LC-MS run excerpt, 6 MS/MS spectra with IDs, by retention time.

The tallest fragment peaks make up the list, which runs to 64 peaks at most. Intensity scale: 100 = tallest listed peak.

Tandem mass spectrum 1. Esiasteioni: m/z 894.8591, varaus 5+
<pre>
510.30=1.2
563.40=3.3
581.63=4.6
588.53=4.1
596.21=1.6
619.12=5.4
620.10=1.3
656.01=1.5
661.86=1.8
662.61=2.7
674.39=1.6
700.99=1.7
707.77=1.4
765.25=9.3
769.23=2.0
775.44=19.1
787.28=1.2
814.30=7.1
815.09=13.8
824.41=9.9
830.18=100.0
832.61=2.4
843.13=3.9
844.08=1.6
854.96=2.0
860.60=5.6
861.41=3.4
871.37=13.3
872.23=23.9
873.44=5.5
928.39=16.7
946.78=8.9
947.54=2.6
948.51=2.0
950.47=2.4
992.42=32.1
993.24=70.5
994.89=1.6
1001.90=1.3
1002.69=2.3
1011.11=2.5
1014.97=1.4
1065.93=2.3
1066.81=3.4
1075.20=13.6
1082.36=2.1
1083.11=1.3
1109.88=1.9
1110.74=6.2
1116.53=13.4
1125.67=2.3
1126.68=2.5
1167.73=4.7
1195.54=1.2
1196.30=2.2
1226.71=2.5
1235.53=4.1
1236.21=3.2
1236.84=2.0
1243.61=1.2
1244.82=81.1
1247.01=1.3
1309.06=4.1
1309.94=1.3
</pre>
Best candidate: [TMT6plex]-EPGQQYSRPQGAVGGLEPGNAQQPNVHAFTPLQLQELER (90%)
Chemical formula: C192[13C]4H306N57[15N]O62; Share of listed intensity explained: 36%; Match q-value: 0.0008; Species: Homo sapiens; Residues whose order the peaks leave open: E1-R8, P9-A12, V13-G14, P18-N20, A21-Q23, P24-F29, P31-R39
Peak labels:
<pre>
510.30=1.2 ?
563.40=3.3 y(9)²⁺
581.63=4.6 ?
588.53=4.1 b(8)²⁺
596.21=1.6 ?
619.12=5.4 ?
620.10=1.3 ?
656.01=1.5 ?
661.86=1.8 ?
662.61=2.7 ?
674.39=1.6 ?
700.99=1.7 ?
707.77=1.4 ?
765.25=9.3 b(12)²⁺
769.23=2.0 ?
775.44=19.1 ?
787.28=1.2 ?
814.30=7.1 ?
815.09=13.8 ?
824.41=9.9 ?
830.18=100.0 y(22)³⁺
832.61=2.4 ?
843.13=3.9 b(14)²⁺
844.08=1.6 ?
854.96=2.0 ?
860.60=5.6 ?
861.41=3.4 ?
871.37=13.3 b(15)²⁺
872.23=23.9 ?
873.44=5.5 ?
928.39=16.7 b(16)²⁺
946.78=8.9 y(16)²⁺
947.54=2.6 ?
948.51=2.0 ?
950.47=2.4 ?
992.42=32.1 b(17)²⁺
993.24=70.5 ?
994.89=1.6 ?
1001.90=1.3 ?
1002.69=2.3 ?
1011.11=2.5 ?
1014.97=1.4 ?
1065.93=2.3 ?
1066.81=3.4 ?
1075.20=13.6 ?
1082.36=2.1 ?
1083.11=1.3 ?
1109.88=1.9 ?
1110.74=6.2 ?
1116.53=13.4 ?
1125.67=2.3 y(9)
1126.68=2.5 b(20)²⁺
1167.73=4.7 ?
1195.54=1.2 ?
1196.30=2.2 ?
1226.71=2.5 y(10)
1235.53=4.1 ?
1236.21=3.2 ?
1236.84=2.0 ?
1243.61=1.2 ?
1244.82=81.1 ?
1247.01=1.3 ?
1309.06=4.1 ?
1309.94=1.3 ?
</pre>

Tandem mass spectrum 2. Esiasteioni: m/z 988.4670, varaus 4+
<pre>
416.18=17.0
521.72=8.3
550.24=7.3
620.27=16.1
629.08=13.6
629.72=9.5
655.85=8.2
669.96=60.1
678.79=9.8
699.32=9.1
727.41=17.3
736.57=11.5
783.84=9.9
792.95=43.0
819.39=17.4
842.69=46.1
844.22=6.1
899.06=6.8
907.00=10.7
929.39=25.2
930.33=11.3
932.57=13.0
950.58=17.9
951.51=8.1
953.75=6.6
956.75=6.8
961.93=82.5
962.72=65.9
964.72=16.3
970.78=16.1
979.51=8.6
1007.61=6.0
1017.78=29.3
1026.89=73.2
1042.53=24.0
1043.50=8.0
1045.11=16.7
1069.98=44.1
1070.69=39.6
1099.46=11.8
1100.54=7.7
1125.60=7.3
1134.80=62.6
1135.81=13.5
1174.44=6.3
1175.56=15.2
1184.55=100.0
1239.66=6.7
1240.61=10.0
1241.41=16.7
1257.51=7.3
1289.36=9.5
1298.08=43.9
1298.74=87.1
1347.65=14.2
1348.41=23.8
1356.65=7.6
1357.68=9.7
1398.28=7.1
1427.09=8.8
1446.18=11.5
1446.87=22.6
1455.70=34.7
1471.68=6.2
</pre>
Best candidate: [TMT6plex]-ADPGEDDLGGTVDIVESEPENDHGVELLDQNSSIR (99%)
Chemical formula: C161[13C]4H261N44[15N]O67; Share of listed intensity explained: 55%; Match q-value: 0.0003; Residues whose order the peaks leave open: A1-D2, P3-E5, P19-L28, D29-R35
Peak labels:
<pre>
416.18=17.0 b(2)
521.72=8.3 b(8)²⁺
550.24=7.3 b(9)²⁺
620.27=16.1 ?
629.08=13.6 ?
629.72=9.5 ?
655.85=8.2 ?
669.96=60.1 ?
678.79=9.8 b(12)²⁺ or y(18)-H2O³⁺
699.32=9.1 b(5)
727.41=17.3 ?
736.57=11.5 b(13)²⁺
783.84=9.9 ?
792.95=43.0 b(14)²⁺
819.39=17.4 y(7)
842.69=46.1 ?
844.22=6.1 ?
899.06=6.8 y(24)³⁺
907.00=10.7 b(16)²⁺
929.39=25.2 b(7)
930.33=11.3 b(7)+i
932.57=13.0 y(8) or y(25)³⁺
950.58=17.9 b(17)²⁺
951.51=8.1 ?
953.75=6.6 ?
956.75=6.8 ?
961.93=82.5 y(17)²⁺
962.72=65.9 ?
964.72=16.3 ?
970.78=16.1 y(27)³⁺
979.51=8.6 ?
1007.61=6.0 ?
1017.78=29.3 ?
1026.89=73.2 y(18)²⁺
1042.53=24.0 b(8)
1043.50=8.0 b(8)+i
1045.11=16.7 ?
1069.98=44.1 y(19)²⁺
1070.69=39.6 ?
1099.46=11.8 b(9)
1100.54=7.7 b(9)+i
1125.60=7.3 y(20)-H2O²⁺
1134.80=62.6 y(20)²⁺
1135.81=13.5 ?
1174.44=6.3 ?
1175.56=15.2 ?
1184.55=100.0 y(21)²⁺
1239.66=6.7 b(11)-H2O
1240.61=10.0 y(22)²⁺
1241.41=16.7 ?
1257.51=7.3 b(11)
1289.36=9.5 ?
1298.08=43.9 y(23)²⁺
1298.74=87.1 ?
1347.65=14.2 y(24)²⁺
1348.41=23.8 ?
1356.65=7.6 b(12)
1357.68=9.7 ?
1398.28=7.1 y(25)²⁺
1427.09=8.8 y(26)²⁺
1446.18=11.5 y(27)-H2O²⁺
1446.87=22.6 ?
1455.70=34.7 ?
1471.68=6.2 b(13)
</pre>

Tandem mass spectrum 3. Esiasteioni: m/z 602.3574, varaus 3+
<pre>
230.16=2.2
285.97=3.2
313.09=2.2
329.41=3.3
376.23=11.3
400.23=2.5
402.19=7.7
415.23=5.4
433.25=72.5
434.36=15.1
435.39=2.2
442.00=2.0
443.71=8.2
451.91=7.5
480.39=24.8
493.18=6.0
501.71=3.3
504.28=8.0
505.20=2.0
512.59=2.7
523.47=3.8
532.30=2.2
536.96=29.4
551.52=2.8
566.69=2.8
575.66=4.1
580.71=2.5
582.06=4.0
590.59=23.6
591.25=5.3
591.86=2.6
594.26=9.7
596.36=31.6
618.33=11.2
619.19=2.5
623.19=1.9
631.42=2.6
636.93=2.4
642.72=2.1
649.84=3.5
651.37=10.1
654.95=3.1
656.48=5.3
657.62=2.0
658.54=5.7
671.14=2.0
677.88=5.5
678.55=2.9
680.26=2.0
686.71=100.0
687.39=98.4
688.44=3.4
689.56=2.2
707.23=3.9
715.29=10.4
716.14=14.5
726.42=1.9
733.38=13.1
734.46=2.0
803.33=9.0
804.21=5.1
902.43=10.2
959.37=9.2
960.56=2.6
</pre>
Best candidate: [TMT6plex]-VTLLM[Oxidation]VGLDNAGK[TMT6plex] (99%)
Chemical formula: C74[13C]8H143N17[15N]2O23S; Share of listed intensity explained: 58%; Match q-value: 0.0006; Species: Homo sapiens; Residues whose order the peaks leave open: V1-L4
Peak labels:
<pre>
230.16=2.2 ?
285.97=3.2 ?
313.09=2.2 ?
329.41=3.3 ?
376.23=11.3 y(1)
400.23=2.5 ?
402.19=7.7 ?
415.23=5.4 ?
433.25=72.5 y(2)
434.36=15.1 y(2)+i
435.39=2.2 ?
442.00=2.0 ?
443.71=8.2 ?
451.91=7.5 ?
480.39=24.8 b(7)²⁺
493.18=6.0 ?
501.71=3.3 y(8)²⁺
504.28=8.0 y(3)
505.20=2.0 y(3)+i
512.59=2.7 ?
523.47=3.8 ?
532.30=2.2 ?
536.96=29.4 b(8)²⁺
551.52=2.8 ?
566.69=2.8 ?
575.66=4.1 ?
580.71=2.5 ?
582.06=4.0 ?
590.59=23.6 ?
591.25=5.3 ?
591.86=2.6 ?
594.26=9.7 b(9)²⁺
596.36=31.6 precursor-H2O³⁺
618.33=11.2 y(4)
619.19=2.5 y(4)+i
623.19=1.9 ?
631.42=2.6 ?
636.93=2.4 ?
642.72=2.1 ?
649.84=3.5 ?
651.37=10.1 b(10)²⁺
654.95=3.1 ?
656.48=5.3 b(4)
657.62=2.0 b(4)+i
658.54=5.7 ?
671.14=2.0 ?
677.88=5.5 ?
678.55=2.9 ?
680.26=2.0 ?
686.71=100.0 b(11)²⁺
687.39=98.4 ?
688.44=3.4 ?
689.56=2.2 ?
707.23=3.9 ?
715.29=10.4 b(12)²⁺ or y(5)-H2O
716.14=14.5 ?
726.42=1.9 ?
733.38=13.1 y(5)
734.46=2.0 y(5)+i
803.33=9.0 b(5)
804.21=5.1 b(5)+i
902.43=10.2 b(6)
959.37=9.2 ?
960.56=2.6 ?
</pre>

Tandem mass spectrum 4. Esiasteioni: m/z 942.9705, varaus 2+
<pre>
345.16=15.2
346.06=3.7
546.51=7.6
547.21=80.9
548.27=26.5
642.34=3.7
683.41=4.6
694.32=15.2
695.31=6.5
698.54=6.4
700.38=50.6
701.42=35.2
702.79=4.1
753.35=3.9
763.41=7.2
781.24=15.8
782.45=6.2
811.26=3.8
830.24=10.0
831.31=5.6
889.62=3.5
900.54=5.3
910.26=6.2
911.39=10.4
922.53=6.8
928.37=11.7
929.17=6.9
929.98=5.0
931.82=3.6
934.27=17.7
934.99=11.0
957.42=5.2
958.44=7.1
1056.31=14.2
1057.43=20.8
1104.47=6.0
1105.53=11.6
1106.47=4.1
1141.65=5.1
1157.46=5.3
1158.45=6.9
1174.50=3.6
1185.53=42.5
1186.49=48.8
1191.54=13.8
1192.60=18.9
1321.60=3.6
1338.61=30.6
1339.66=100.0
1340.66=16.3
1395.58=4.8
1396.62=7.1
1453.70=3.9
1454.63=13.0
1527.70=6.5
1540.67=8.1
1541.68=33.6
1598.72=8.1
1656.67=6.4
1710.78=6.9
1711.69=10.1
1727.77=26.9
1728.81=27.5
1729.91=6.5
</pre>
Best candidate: [TMT6plex]-DSDFSFQEPIMALR (99%)
Chemical formula: C81[13C]4H130N19[15N]O26S; Share of listed intensity explained: 44%; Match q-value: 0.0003; Species: Homo sapiens; Residues whose order the peaks leave open: P9-I10, M11-L13
Peak labels:
<pre>
345.16=15.2 b(1)
346.06=3.7 ?
546.51=7.6 ?
547.21=80.9 b(3)
548.27=26.5 b(3)+i
642.34=3.7 ?
683.41=4.6 y(6)-NH3
694.32=15.2 b(4)
695.31=6.5 b(4)+i
698.54=6.4 ?
700.38=50.6 y(6)
701.42=35.2 ?
702.79=4.1 ?
753.35=3.9 a(5)
763.41=7.2 b(5)-H2O
781.24=15.8 b(5)
782.45=6.2 ?
811.26=3.8 ?
830.24=10.0 ?
831.31=5.6 ?
889.62=3.5 ?
900.54=5.3 ?
910.26=6.2 b(6)-H2O
911.39=10.4 b(6)-NH3
922.53=6.8 ?
928.37=11.7 b(6)
929.17=6.9 b(6)+i
929.98=5.0 ?
931.82=3.6 ?
934.27=17.7 ?
934.99=11.0 ?
957.42=5.2 y(8)
958.44=7.1 ?
1056.31=14.2 b(7)
1057.43=20.8 ?
1104.47=6.0 y(9)
1105.53=11.6 ?
1106.47=4.1 ?
1141.65=5.1 ?
1157.46=5.3 a(8)
1158.45=6.9 ?
1174.50=3.6 y(10)-NH3
1185.53=42.5 b(8)
1186.49=48.8 ?
1191.54=13.8 y(10)
1192.60=18.9 ?
1321.60=3.6 y(11)-NH3
1338.61=30.6 y(11)
1339.66=100.0 ?
1340.66=16.3 ?
1395.58=4.8 b(10)
1396.62=7.1 ?
1453.70=3.9 y(12)
1454.63=13.0 ?
1527.70=6.5 ?
1540.67=8.1 y(13)
1541.68=33.6 ?
1598.72=8.1 ?
1656.67=6.4 ?
1710.78=6.9 b(13)
1711.69=10.1 ?
1727.77=26.9 ?
1728.81=27.5 ?
1729.91=6.5 ?
</pre>

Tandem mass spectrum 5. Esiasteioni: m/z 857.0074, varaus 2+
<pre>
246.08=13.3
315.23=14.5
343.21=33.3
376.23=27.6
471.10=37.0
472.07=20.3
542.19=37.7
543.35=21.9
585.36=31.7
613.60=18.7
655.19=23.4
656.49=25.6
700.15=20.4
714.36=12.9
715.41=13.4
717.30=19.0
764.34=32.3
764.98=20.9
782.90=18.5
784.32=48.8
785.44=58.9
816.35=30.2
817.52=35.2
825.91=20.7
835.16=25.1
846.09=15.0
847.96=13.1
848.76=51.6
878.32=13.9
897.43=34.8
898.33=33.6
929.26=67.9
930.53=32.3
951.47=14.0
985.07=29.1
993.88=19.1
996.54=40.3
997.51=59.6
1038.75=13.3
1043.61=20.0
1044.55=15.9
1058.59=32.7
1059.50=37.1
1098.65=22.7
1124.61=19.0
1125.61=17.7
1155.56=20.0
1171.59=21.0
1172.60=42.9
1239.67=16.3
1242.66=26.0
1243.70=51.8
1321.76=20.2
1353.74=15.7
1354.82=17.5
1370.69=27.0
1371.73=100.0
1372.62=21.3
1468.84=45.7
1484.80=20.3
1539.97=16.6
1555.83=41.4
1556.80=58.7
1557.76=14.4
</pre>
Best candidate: [TMT6plex]-IQALELVQTLEAR (99%)
Chemical formula: C73[13C]4H134N19[15N]O23; Share of listed intensity explained: 31%; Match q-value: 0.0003; Species: Homo sapiens; Residues whose order the peaks leave open: T9-E11, A12-R13
Peak labels:
<pre>
246.08=13.3 y(2)
315.23=14.5 a(1)
343.21=33.3 b(1)
376.23=27.6 ?
471.10=37.0 b(2)
472.07=20.3 ?
542.19=37.7 b(3)
543.35=21.9 ?
585.36=31.7 ?
613.60=18.7 ?
655.19=23.4 b(4)
656.49=25.6 ?
700.15=20.4 y(6)-NH3
714.36=12.9 ?
715.41=13.4 ?
717.30=19.0 y(6)
764.34=32.3 ?
764.98=20.9 ?
782.90=18.5 ?
784.32=48.8 b(5)
785.44=58.9 ?
816.35=30.2 y(7)
817.52=35.2 ?
825.91=20.7 ?
835.16=25.1 ?
846.09=15.0 ?
847.96=13.1 precursor-H2O²⁺
848.76=51.6 ?
878.32=13.9 ?
897.43=34.8 b(6)
898.33=33.6 ?
929.26=67.9 y(8)
930.53=32.3 ?
951.47=14.0 ?
985.07=29.1 ?
993.88=19.1 ?
996.54=40.3 b(7)
997.51=59.6 ?
1038.75=13.3 ?
1043.61=20.0 ?
1044.55=15.9 ?
1058.59=32.7 y(9)
1059.50=37.1 ?
1098.65=22.7 ?
1124.61=19.0 b(8)
1125.61=17.7 ?
1155.56=20.0 ?
1171.59=21.0 y(10)
1172.60=42.9 ?
1239.67=16.3 ?
1242.66=26.0 y(11)
1243.70=51.8 ?
1321.76=20.2 b(10)-NH3
1353.74=15.7 ?
1354.82=17.5 ?
1370.69=27.0 y(12)
1371.73=100.0 ?
1372.62=21.3 ?
1468.84=45.7 ?
1484.80=20.3 ?
1539.97=16.6 ?
1555.83=41.4 ?
1556.80=58.7 ?
1557.76=14.4 ?
</pre>

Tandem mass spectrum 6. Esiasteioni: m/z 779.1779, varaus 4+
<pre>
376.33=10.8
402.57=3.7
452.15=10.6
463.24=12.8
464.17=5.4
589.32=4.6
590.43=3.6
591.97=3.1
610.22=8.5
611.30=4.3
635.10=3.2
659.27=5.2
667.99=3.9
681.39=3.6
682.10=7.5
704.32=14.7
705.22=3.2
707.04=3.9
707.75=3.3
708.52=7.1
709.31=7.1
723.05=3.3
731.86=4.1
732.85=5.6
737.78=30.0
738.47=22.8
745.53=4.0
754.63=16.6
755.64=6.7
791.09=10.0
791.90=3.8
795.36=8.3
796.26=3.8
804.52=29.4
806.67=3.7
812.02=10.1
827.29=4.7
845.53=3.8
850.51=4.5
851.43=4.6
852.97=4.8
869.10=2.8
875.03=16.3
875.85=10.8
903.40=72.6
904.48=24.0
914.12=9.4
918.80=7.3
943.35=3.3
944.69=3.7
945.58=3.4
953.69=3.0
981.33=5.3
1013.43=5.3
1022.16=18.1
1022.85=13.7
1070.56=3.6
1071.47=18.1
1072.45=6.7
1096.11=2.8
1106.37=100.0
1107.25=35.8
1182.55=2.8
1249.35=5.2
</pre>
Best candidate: [TMT6plex]-TTAEDGVPAPPLLDPIVQQFGQFSK[TMT6plex] (90%)
Chemical formula: C137[13C]8H227N31[15N]2O42; Share of listed intensity explained: 58%; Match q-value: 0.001; Species: Homo sapiens; Residues whose order the peaks leave open: T1-V7, P8-A9, P10-L13, P15-Q18, Q19-F20
Peak labels:
<pre>
376.33=10.8 y(1)
402.57=3.7 ?
452.15=10.6 b(7)²⁺
463.24=12.8 y(2)
464.17=5.4 y(2)+i
589.32=4.6 ?
590.43=3.6 ?
591.97=3.1 ?
610.22=8.5 y(3)
611.30=4.3 y(3)+i
635.10=3.2 ?
659.27=5.2 ?
667.99=3.9 ?
681.39=3.6 ?
682.10=7.5 ?
704.32=14.7 ?
705.22=3.2 ?
707.04=3.9 ?
707.75=3.3 ?
708.52=7.1 ?
709.31=7.1 ?
723.05=3.3 ?
731.86=4.1 ?
732.85=5.6 ?
737.78=30.0 b(13)-H2O²⁺
738.47=22.8 y(4)
745.53=4.0 ?
754.63=16.6 y(11)²⁺
755.64=6.7 ?
791.09=10.0 ?
791.90=3.8 ?
795.36=8.3 y(5)
796.26=3.8 y(5)+i
804.52=29.4 ?
806.67=3.7 ?
812.02=10.1 y(12)²⁺
827.29=4.7 ?
845.53=3.8 ?
850.51=4.5 ?
851.43=4.6 ?
852.97=4.8 ?
869.10=2.8 ?
875.03=16.3 ?
875.85=10.8 ?
903.40=72.6 b(7)
904.48=24.0 b(7)+i
914.12=9.4 ?
918.80=7.3 ?
943.35=3.3 ?
944.69=3.7 ?
945.58=3.4 ?
953.69=3.0 ?
981.33=5.3 ?
1013.43=5.3 ?
1022.16=18.1 y(16)²⁺
1022.85=13.7 b(18)²⁺
1070.56=3.6 y(7)
1071.47=18.1 b(9)
1072.45=6.7 b(9)+i
1096.11=2.8 ?
1106.37=100.0 y(18)²⁺
1107.25=35.8 ?
1182.55=2.8 ?
1249.35=5.2 ?
</pre>

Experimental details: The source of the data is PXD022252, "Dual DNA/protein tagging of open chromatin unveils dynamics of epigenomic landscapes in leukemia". Source species: Homo sapiens. The study introduces iDAPT, a combined transposase/peroxidase method that tags DNA and proteins at accessible chromatin, and uses iDAPT-MS to identify proteins bound to open chromatin. It was applied to human leukemia cell lines, including granulocytic differentiation of acute promyelocytic leukemia cells. Conditions are multiplexed by TMT labelling within each run. Biotin-labelled nuclear lysates enriched on streptavidin beads, on-bead LysC/trypsin digestion, TMT labelling, pooling, basic reversed-phase fractionation into 24 fractions; nanoLC on Accucore C18, Orbitrap Fusion with SPS-MS3 TMT quantification. Conditions of this sample: material: nuclear lysate; extract: streptavidin enrichment of biotin-tagged chromatin proteins. Digestion enzyme: trypsin. Fragmentation by CID; spectra measured on LTQ Orbitrap. The fragment scans are low resolution (about ±0.5 m/z).